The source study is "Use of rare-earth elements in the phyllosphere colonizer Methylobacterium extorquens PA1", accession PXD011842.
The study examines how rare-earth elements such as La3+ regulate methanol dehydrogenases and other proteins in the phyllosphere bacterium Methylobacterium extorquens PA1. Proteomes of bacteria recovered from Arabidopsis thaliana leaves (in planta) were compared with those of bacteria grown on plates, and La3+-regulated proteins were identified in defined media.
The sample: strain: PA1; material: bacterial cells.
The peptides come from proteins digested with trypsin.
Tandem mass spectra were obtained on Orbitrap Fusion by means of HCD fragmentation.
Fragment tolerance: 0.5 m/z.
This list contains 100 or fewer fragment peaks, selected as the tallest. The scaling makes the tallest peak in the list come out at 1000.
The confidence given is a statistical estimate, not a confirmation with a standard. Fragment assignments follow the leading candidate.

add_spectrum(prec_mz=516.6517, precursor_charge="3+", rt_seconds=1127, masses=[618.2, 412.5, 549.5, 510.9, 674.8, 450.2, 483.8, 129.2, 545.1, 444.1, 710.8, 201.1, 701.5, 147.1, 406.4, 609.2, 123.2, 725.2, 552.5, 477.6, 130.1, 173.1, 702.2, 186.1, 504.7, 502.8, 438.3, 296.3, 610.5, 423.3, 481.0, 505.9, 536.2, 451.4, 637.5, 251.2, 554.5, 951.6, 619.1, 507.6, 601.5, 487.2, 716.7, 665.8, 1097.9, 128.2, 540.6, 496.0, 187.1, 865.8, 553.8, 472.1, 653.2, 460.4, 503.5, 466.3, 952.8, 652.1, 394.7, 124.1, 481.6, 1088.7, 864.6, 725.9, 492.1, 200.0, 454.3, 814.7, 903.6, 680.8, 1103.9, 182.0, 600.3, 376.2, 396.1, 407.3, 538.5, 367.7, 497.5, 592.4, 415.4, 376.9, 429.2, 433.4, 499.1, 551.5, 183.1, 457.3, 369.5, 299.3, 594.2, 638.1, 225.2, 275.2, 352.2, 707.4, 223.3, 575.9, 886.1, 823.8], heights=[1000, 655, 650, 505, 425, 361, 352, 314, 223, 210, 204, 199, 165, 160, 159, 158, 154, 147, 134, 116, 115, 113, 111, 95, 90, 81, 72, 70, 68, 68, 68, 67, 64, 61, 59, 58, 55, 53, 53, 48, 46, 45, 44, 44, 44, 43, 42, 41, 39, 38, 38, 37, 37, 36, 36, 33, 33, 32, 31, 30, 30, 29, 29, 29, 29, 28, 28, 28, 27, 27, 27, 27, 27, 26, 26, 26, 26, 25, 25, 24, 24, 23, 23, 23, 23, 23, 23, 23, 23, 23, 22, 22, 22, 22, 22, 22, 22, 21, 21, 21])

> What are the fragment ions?
618.2 y12^2; 412.5 y12^3; 549.5 y11^2; 510.9 p-H2O^3; 674.8 y13^2; 450.2 y13^3; 483.8 y14^3; 129.2 y1-H2O; 444.1 y13-H2O^3 or b9-H2O^2; 201.1 b2; 701.5 b14^2; 147.1 y1; 406.4 b12^3 or y12-H2O^3; 609.2 b12^2 or y12-H2O^2; 725.2 y14^2; 552.5 b11^2; 477.6 y9^2; 173.1 a2; 502.8 b10^2; 275.2 y2

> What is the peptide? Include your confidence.
VTIHSGRPGVVIGKK
Probability correct: 99%

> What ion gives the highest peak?
m/z 618.2 is assigned as y12^2, that is, the last 12 residues (HSGRPGVVIGKK), charge 2+.

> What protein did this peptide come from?
Small ribosomal subunit protein uS3 (rpsC, A0A1S1P4Z3), residues 66 to 80.